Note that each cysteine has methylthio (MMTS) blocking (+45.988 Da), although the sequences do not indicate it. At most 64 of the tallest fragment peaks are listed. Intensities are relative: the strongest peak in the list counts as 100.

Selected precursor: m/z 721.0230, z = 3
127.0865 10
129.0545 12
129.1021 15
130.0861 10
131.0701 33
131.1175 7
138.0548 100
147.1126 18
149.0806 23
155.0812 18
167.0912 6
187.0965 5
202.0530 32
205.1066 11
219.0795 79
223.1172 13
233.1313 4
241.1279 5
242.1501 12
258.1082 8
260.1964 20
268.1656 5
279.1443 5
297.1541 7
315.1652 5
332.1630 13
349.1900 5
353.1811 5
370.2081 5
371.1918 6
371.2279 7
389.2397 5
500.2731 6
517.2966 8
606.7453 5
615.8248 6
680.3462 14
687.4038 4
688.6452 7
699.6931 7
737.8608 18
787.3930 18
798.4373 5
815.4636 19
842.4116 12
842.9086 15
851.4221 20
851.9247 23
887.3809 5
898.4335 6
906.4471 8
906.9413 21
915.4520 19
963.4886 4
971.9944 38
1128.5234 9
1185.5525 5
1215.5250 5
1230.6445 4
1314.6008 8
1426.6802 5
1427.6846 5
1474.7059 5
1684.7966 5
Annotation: y(1)-H2O+ at 129.1021, y(1)-NH3+ at 130.0861, y(1)+ at 147.1126, b(2)-CH4SO+ at 155.0812, b(2)+ at 219.0795, internal-LQ at 242.1501, internal-QE at 258.1082, y(2)+ at 260.1964, b(3)-CH4SO+ at 268.1656, b(3)+ at 332.1630, internal-QEL-H2O at 353.1811, internal-LQQ at 370.2081, internal-QEL at 371.1918, y(3)-H2O+ at 371.2279, y(3)+ at 389.2397, y(4)-NH3+ at 500.2731, y(4)+ at 517.2966, y(11)++ at 615.8248, y(12)++ at 680.3462, y(6)+ at 687.4038, precursor-CH4SO+++ at 699.6931, y(13)++ at 737.8608, y(14)++ at 787.3930, y(7)-NH3+ at 798.4373, y(7)+ at 815.4636, y(15)-H2O++ at 842.4116, y(15)-NH3++ at 842.9086, y(15)++ at 851.4221, y(15)++ iso1 at 851.9247, y(16)-H2O++ at 906.4471, y(16)-NH3++ at 906.9413, y(16)++ at 915.4520, y(17)-NH3++ at 963.4886, y(17)++ at 971.9944, y(11)+ at 1230.6445, y(13)+ at 1474.7059
Ranking: {"AM[Oxidation]LQQVDEGSRN[Deamidated]QAVQELK": "high, 95%"}
Theoretical neutral mass: 2160.0481 Da
Intensity explained: 59%
Cleavages seen: 13 of 18
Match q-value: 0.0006
Order taken from the database: A1-M2, G9-N12, A14-V15

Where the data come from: Sample: Marchantia polymorpha. Protease used: trypsin. For these measurements the instrument was Orbitrap Exploris 480 and fragmentation was done by HCD.